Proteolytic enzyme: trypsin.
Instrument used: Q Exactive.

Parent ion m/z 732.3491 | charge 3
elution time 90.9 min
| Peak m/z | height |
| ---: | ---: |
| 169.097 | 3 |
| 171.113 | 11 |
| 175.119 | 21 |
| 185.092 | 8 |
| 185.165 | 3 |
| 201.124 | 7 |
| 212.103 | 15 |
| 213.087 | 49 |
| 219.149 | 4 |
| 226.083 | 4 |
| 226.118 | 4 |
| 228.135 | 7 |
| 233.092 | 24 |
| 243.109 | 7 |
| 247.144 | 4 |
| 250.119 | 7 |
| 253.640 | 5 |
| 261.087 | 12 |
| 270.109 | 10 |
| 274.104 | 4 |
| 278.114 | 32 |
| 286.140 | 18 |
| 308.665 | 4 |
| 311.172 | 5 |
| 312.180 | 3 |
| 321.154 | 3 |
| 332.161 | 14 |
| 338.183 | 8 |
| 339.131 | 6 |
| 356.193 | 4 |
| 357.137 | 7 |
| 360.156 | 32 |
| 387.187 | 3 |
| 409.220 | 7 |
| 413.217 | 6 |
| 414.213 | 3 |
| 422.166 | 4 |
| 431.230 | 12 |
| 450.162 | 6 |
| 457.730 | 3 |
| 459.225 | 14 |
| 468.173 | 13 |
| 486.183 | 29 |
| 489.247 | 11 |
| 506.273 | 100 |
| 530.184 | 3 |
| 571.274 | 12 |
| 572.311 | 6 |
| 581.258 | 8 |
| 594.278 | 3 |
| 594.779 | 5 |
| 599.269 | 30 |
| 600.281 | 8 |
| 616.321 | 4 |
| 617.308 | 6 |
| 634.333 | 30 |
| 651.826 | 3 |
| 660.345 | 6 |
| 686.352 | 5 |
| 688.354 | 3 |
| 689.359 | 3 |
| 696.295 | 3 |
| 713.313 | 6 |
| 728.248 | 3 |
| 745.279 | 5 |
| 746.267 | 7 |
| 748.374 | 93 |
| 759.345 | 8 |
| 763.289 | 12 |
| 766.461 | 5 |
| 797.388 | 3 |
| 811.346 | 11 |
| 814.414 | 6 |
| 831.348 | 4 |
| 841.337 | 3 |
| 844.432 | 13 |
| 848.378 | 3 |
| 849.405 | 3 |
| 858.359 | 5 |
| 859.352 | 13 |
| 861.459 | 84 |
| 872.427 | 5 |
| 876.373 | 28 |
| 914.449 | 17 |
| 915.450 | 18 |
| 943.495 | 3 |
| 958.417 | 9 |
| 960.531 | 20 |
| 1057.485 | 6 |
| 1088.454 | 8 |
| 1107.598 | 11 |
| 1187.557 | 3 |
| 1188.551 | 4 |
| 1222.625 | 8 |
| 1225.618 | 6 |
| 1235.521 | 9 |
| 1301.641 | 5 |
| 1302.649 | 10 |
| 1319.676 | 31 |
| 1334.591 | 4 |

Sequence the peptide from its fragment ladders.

With m/z 732.3491 and charge 3+, the precursor has a neutral mass of 2194.025 Da.

y series, C-terminal end first, starting from the mass of water plus a proton (19.018):
y1 175.119: +156.101 = R
y2 338.183: +163.064 = Y
y3 409.220: +71.037 = A
y4 506.273: +97.053 = P
y5 634.333: +128.060 = Q
y6 748.374: +114.041 = N
y7 861.459: +113.085 = L/I
y8 960.531: +99.072 = V
y9 1107.598: +147.067 = F
y10 1222.625: +115.027 = D
y11 1319.676: +97.051 = P
Interval from the last y ion to the full peptide (MH+): 875.36 = a stretch that the mass alone does not identify

We read the b series from the N-terminus, starting from a proton (1.007):
b2 278.114: +277.107 = a gap that could be N + Y
b ion 763.289: +485.175 = a stretch that the mass alone does not identify
b ion 876.373: +113.084 = L/I
b ion 1088.454: +212.081 = a gap that could be D + P
b ion 1235.521: +147.067 = F
b ion 1334.591: +99.070 = V

Result: [gap 277.107][gap 485.175]LPDFVLNQPAYR, incomplete where a mass is shown. L stands for leucine or isoleucine, which have the same mass.

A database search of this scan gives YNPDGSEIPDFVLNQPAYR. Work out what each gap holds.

YN accounts for the 277.107 gap (calc. 277.106).
PDGSE accounts for the 485.175 gap (calc. 485.176).
Whole peptide: calculated 2194.033 Da, measured 2194.025.

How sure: 99%
Ions assigned:
169.097  internal-PA
175.119  y1
185.092  internal-PD-CO
212.103  internal-NP
213.087  internal-PD
219.149  internal-FV-CO
226.118  internal-QP
228.135  internal-LN
243.109  internal-NQ
247.144  internal-FV
250.119  a2
253.640  y4++
261.087  b2-NH3
270.109  internal-PDG
274.104  internal-GSE
278.114  b2
321.154  y2-NH3
332.161  internal-PAY
338.183  y2
356.193  internal-LNQ
360.156  internal-PDF
387.187  internal-GSEI
409.220  y3
431.230  y7++
459.225  internal-PDFV
486.183  internal-PDGSE
489.247  y4-NH3
506.273  y4
530.184  b5-NH3
572.311  internal-PDFVL
599.269  internal-PDGSEI
617.308  y5-NH3
634.333  y5
651.826  y11-NH3++
660.345  y11++
686.352  internal-PDFVLN
745.279  b7-H2O
746.267  b7-NH3
748.374  y6
763.289  b7
844.432  y7-NH3
848.378  a8
858.359  b8-H2O
859.352  b8-NH3
861.459  y7
876.373  b8
943.495  y8-NH3
960.531  y8
1088.454  b10
1107.598  y9
1222.625  y10
1235.521  b11
1302.649  y11-NH3
1319.676  y11
1334.591  b12